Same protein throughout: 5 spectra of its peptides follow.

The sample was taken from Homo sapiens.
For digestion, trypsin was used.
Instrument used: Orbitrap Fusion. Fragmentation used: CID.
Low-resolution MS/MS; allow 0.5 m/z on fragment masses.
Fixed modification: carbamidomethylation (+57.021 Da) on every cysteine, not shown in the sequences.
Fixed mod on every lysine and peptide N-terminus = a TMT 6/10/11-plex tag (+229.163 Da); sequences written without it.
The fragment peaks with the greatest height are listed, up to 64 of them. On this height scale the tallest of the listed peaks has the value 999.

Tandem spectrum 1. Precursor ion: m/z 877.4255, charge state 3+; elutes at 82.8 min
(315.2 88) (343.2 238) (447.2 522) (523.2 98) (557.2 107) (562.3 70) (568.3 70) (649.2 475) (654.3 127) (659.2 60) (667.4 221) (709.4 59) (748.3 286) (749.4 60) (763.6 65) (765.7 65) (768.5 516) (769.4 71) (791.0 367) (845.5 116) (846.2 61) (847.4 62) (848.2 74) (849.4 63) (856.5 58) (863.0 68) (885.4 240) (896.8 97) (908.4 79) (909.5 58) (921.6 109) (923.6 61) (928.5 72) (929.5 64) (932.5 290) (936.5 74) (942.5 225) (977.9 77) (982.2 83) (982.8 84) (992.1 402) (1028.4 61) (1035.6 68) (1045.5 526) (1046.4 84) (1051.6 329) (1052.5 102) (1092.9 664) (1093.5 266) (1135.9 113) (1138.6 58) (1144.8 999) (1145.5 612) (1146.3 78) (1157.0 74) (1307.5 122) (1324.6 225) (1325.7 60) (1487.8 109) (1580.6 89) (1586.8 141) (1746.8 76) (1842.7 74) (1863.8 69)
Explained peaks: 315.2 a1 | 343.2 b1 | 447.2 y5 | 523.2 y10^2 | 568.3 b3 | 667.4 b4 | 709.4 y13-H2O^2 | 763.6 y22^3 | 768.5 b5 | 769.4 b5 isotope | 936.5 b7 | 942.5 b15^2 | 982.2 y19^2 | 992.1 b16^2 | 1035.6 b17^2 | 1051.6 b8 | 1052.5 b8 isotope | 1092.9 b18^2 | 1135.9 y22-NH3^2 or y22-H2O^2 | 1138.6 b9 | 1144.8 y22^2 | 1324.6 b11 | 1325.7 b11 isotope | 1487.8 b12 | 1586.8 b13 | 1746.8 b14
ID: IPQVTPADSGEYVCHVSNGAGSR - fairly high, 90%

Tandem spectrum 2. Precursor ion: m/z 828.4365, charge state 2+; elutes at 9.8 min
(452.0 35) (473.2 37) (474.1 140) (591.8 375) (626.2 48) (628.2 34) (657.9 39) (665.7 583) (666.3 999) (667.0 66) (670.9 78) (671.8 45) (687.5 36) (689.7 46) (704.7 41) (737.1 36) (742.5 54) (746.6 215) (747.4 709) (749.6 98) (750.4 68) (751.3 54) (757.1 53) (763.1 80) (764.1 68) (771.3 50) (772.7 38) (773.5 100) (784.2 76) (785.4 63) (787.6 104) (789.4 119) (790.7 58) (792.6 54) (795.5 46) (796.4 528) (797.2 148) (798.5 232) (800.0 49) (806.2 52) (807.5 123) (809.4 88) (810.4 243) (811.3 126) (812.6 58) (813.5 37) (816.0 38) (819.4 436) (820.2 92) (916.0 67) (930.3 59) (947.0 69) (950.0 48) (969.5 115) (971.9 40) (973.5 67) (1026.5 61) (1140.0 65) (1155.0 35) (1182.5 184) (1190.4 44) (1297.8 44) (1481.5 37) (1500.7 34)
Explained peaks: 474.1 b2 | 591.8 y11^2 | 773.5 y7 | 784.2 b5 | 819.4 p-H2O^2 | 969.5 y9 | 1182.5 y11
ID: EDGRPVPSGTQQR - fairly high, 95%

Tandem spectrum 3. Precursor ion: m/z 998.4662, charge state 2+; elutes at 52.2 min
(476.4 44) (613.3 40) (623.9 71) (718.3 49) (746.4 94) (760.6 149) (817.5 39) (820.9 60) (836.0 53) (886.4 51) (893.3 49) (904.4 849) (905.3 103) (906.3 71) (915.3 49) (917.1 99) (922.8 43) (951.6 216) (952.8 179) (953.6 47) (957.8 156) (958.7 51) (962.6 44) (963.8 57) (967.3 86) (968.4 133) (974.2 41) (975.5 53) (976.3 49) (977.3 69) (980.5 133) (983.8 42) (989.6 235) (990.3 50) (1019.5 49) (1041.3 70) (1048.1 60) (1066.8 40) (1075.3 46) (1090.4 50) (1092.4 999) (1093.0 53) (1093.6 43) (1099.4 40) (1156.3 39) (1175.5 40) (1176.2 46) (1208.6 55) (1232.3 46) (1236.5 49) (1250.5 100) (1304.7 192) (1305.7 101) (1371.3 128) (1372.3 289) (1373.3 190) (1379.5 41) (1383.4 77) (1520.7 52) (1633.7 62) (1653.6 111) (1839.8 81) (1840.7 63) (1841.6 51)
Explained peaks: 613.3 y5 | 718.3 a4 | 746.4 b4 | 886.4 y8-H2O | 904.4 y8 | 905.3 y8 isotope | 906.3 b5 | 977.3 b6 | 989.6 p-H2O^2 | 1019.5 y9 | 1090.4 y10 | 1092.4 b7 | 1236.5 b9 | 1250.5 y11 | 1379.5 y12 | 1383.4 b10 | 1520.7 b11 | 1633.7 b12 | 1653.6 y14
ID: LCNECADGSFHLSTR - high, 99%

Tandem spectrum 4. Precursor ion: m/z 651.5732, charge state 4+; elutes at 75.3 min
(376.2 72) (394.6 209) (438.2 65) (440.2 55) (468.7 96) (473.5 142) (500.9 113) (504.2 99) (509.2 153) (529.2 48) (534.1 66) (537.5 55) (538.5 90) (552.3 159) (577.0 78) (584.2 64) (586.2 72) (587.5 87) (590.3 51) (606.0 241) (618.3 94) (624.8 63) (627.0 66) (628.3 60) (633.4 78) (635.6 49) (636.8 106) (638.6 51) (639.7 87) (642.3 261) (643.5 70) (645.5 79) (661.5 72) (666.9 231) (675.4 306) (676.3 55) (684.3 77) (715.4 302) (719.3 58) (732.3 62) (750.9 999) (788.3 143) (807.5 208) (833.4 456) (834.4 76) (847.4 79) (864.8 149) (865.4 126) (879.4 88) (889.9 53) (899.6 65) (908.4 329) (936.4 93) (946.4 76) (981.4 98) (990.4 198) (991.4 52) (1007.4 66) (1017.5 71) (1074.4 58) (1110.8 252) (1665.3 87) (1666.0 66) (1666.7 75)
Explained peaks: 394.6 b6^2 | 500.9 y14^3 | 538.5 y15^3 | 552.3 b9^2 | 577.0 y16^3 | 584.2 y11^2 | 590.3 a4 | 606.0 y17^3 | 618.3 b4 | 628.3 y6 | 642.3 y12^2 | 661.5 b11^2 | 675.4 b5 | 676.3 b5 isotope | 715.4 y13^2 | 750.9 y14^2 | 788.3 b6 | 807.5 y15^2 | 847.4 a7 | 864.8 y16^2 | 908.4 y17^2 | 990.4 b8 | 991.4 b8 isotope | 1074.4 b19^2
ID: MASVGLSDIAM[Oxidation]DTTVTHATSHGR - high, 99%

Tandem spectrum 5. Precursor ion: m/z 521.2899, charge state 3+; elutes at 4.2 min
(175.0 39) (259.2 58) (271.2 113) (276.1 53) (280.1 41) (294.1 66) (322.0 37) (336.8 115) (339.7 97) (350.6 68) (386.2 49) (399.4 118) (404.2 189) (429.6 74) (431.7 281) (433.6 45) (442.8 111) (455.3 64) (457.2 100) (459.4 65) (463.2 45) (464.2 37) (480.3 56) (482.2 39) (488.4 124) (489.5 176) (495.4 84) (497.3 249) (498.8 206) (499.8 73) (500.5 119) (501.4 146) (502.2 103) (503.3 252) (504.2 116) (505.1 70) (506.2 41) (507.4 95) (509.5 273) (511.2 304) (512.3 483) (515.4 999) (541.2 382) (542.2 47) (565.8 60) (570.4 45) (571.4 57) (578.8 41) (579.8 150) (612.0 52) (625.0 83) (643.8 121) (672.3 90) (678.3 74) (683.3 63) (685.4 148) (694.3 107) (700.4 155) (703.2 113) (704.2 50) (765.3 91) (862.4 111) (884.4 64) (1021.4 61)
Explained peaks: 175.0 y1 | 271.2 y4^2 | 276.1 y2 | 294.1 b4^2 | 339.7 y5^2 | 399.4 b6^2 | 404.2 y3 | 431.7 y7^2 | 442.8 b7^2 | 482.2 b3-H2O | 488.4 y8^2 | 511.2 b8^2 | 515.4 p-H2O^3 | 541.2 y4 | 542.2 y4 isotope | 579.8 b9^2 or y11-H2O^2 | 643.8 b10^2 | 672.3 a5 | 678.3 y5 | 683.3 b5-NH3 | 685.4 b11-H2O^2 | 694.3 b11^2 | 700.4 b5 | 765.3 y6 | 862.4 y7 | 884.4 b7 | 1021.4 b8
ID: RGGSLPSHHQTR - high, 99%

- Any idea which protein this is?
  Basement membrane-specific heparan sulfate proteoglycan core protein (HSPG2, P98160).